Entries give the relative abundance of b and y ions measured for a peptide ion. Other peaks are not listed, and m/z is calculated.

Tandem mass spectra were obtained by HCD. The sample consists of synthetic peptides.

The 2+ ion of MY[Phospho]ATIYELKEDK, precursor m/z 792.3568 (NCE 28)
147.113 9 y1
262.140 15 y2
375.077 68 b2
391.182 12 y3
446.115 45 b3
519.277 21 y4
547.162 42 b4
632.361 21 y5
660.246 15 b5
719.304 4 b11(2+)
726.837 18 y11(2+)
761.404 33 y6
823.310 3 b6
924.467 100 y7
1037.551 39 y8
1138.599 37 y9
1209.636 53 y10
1322.574 5 b10
1437.601 5 b11
1452.666 10 y11

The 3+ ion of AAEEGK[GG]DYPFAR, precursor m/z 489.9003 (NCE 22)
143.081 17 b2
175.119 2 y1
245.642 32 y4(2+)
272.124 5 b3
327.174 5 y5(2+)
393.224 13 y3
401.167 4 b4
408.180 3 b7(2+)
458.188 1 b5
490.277 100 y4
505.756 2 y7(2+)
534.267 13 y8(2+)
538.238 1 b9(2+)
598.788 9 y9(2+)
653.341 8 y5
663.310 34 y10(2+)
698.828 15 y11(2+)
700.326 2 b6
768.367 9 y6
815.353 10 b7
978.416 9 b8

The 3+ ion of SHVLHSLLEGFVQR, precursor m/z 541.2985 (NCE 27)
175.119 6 y1
225.098 35 b2
275.161 6 y4(2+)
287.658 14 b5(2+)
303.178 13 y2
324.167 10 b3
331.174 52 b6(2+)
387.716 72 b7(2+)
402.246 16 y3
424.735 7 y7(2+)
437.251 9 b4
444.259 50 b8(2+)
508.780 50 b9(2+)
537.291 19 b10(2+)
549.314 19 y4
574.310 14 b5
593.322 12 y10(2+)
606.336 90 y5
610.825 6 b11(2+)
649.864 8 y11(2+)
661.342 12 b6
699.399 32 y12(2+)
735.378 100 y6
774.426 20 b7
848.462 59 y7
887.510 7 b8
961.547 7 y8
1016.552 3 b9
1048.579 7 y9
1073.574 5 b10

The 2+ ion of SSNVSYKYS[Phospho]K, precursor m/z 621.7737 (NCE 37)
147.113 13 y1
175.071 76 b2
289.114 100 b3
314.111 9 y2
388.183 28 b4
475.215 6 b5
477.174 4 y3
605.269 5 y4
768.333 8 y5
855.365 30 y6
929.436 5 b8
1068.476 12 y8

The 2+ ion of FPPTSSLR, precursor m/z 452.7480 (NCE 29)
175.119 3 y1
245.128 10 b2
330.687 12 y6(2+)
379.214 53 y7(2+)
462.267 3 y4
563.315 7 y5
660.367 100 y6
757.420 3 y7

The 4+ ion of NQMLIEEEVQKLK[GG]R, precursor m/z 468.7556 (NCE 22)
175.119 2 y1
243.109 15 b2
295.859 1 y6(3+)
329.722 2 y4(2+)
374.149 26 b3
381.888 4 y8(3+)
393.751 9 y5(2+)
424.902 6 y9(3+)
443.285 32 y6(2+)
462.596 11 y10(3+)
487.233 65 b4
500.291 5 y11(3+)
507.806 51 y7(2+)
543.971 9 y12(3+)
572.328 100 y8(2+)
586.657 1 y13(3+)
600.317 23 b5
636.849 88 y9(2+)
658.436 1 y4
693.391 15 y10(2+)
729.360 8 b6
749.933 4 y11(2+)
786.494 2 y5
858.403 2 b7

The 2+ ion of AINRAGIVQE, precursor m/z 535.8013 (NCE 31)
148.060 35 y1
185.128 7 b2
276.119 30 y2
348.711 4 b7(2+)
375.187 9 y3
398.245 6 b8(2+)
455.272 6 b4
462.275 4 b9(2+)
526.310 5 b5
583.331 15 b6
696.415 85 b7
795.484 100 b8
886.474 22 y8
923.542 20 b9

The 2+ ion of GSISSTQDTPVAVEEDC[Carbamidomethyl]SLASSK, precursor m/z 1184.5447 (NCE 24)
234.145 9 y2
321.177 14 y3
345.177 9 b4
392.214 14 y4
505.298 5 y5
661.315 9 b7
776.342 14 b8
867.388 9 y8
877.390 32 b9
968.944 5 y18(2+)
996.430 9 y9
1055.976 9 y20(2+)
1073.511 18 b11
1125.473 45 y10
1144.548 9 b12
1224.541 27 y11
1243.616 14 b13
1295.578 50 y12
1491.700 100 y14
1501.702 5 b15
1592.747 27 y15
1707.774 18 y16